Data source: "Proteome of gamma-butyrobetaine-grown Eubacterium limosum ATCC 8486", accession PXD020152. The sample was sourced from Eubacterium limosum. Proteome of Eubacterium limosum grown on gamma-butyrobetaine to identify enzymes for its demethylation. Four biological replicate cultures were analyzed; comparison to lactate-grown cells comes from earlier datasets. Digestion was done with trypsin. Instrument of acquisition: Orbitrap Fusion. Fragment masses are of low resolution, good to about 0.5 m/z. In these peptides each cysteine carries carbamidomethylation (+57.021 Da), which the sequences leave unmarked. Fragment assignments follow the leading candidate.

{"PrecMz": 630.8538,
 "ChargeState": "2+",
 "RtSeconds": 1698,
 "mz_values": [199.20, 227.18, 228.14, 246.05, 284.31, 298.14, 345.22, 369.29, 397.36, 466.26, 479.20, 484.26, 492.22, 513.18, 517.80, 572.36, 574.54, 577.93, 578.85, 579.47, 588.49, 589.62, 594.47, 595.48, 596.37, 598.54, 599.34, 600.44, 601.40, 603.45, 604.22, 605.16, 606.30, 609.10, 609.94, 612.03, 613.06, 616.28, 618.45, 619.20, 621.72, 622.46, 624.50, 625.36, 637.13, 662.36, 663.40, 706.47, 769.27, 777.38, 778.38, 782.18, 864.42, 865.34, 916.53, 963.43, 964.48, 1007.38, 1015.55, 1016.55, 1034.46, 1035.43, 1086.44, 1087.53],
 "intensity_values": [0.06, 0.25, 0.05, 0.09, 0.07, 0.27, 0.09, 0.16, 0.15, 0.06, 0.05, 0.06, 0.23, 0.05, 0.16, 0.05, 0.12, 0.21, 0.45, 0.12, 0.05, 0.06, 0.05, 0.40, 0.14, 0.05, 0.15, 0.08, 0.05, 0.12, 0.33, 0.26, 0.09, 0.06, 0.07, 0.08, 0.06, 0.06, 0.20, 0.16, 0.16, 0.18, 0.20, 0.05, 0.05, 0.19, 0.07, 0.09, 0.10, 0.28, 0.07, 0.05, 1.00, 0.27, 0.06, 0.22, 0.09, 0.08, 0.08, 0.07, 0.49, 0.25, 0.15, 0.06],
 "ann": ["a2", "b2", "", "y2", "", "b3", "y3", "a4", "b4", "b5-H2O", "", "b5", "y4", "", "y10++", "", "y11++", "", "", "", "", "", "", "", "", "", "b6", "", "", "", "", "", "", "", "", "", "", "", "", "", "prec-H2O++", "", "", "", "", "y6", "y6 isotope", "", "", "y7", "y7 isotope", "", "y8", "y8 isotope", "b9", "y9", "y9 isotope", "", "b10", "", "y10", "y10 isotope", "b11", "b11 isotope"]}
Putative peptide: ILAVSDGIM(+15.99)VAR - 0.99
Calculated mass: 1259.6908 Da; Bond coverage: 10 of 11; Residues the ladder does not order: G7-I8